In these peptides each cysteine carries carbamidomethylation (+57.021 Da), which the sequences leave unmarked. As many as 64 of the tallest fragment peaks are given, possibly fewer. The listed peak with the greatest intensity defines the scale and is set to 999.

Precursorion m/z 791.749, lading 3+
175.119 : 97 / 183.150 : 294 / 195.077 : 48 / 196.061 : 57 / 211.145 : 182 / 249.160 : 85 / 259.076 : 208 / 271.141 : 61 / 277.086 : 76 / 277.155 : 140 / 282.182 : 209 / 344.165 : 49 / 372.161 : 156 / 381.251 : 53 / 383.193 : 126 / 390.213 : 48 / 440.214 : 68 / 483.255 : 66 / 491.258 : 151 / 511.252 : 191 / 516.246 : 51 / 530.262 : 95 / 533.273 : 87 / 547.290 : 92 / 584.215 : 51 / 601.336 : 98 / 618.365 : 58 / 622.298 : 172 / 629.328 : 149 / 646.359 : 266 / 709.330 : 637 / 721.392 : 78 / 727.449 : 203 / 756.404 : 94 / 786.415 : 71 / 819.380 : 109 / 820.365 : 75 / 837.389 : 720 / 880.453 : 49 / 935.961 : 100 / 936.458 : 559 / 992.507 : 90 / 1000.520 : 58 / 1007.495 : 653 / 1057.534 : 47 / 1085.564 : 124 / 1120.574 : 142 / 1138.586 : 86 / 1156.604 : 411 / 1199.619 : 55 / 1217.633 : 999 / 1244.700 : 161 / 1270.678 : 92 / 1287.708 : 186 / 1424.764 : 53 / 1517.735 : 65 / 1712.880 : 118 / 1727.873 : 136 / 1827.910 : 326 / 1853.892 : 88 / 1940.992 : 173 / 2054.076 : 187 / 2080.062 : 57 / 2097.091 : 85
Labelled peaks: 175.119 -> y1 | 183.150 -> PI-CO internal | 211.145 -> PI internal | 249.160 -> a2 | 271.141 -> VGN internal | 277.155 -> b2 | 282.182 -> API internal | 381.251 -> PIAV internal | 383.193 -> PIGD internal | 390.213 -> y3 | 440.214 -> PIGDG internal | 491.258 -> y4 | 511.252 -> PIGDGA internal | 530.262 -> b5-NH3 | 547.290 -> b5 | 618.365 -> a6 | 622.298 -> y5 | 629.328 -> b6-NH3 | 646.359 -> b6 | 709.330 -> y6 | 819.380 -> y7-H2O | 820.365 -> y7-NH3 | 837.389 -> y7 | 936.458 -> y8 | 1007.495 -> y9 | 1085.564 -> b11 | 1120.574 -> y10 | 1138.586 -> b12-H2O | 1156.604 -> b12 | 1199.619 -> y11-H2O | 1217.633 -> y11 | 1517.735 -> y15 | 1727.873 -> y17 | 1940.992 -> y19 | 2080.062 -> b21-H2O | 2097.091 -> y21
Possible identities:
#1 IYVGNVPIGDGAPIAVQSMTNTR (99%)
Monoisotopic mass: 2372.2158 Da | Explained intensity: 72% | Bonds covered: 16 of 22 | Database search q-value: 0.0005 | Protein: 4-hydroxy-3-methylbut-2-en-1-yl diphosphate synthase (flavodoxin) (ispG, A0A7H8UF47) | Location: 15-37 | Measured neutral mass: 2372.225 Da

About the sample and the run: Source organism: Enterobacter cloacae. The sample: strain: ATCC 23355; material: cell lysate; extract: streptavidin enrichment of click-labelled proteins. Digestion of the proteins employed trypsin. Instrument for these spectra: Q Exactive Plus. Where isotope peaks gave a fragment's charge, it was converted to its singly charged m/z.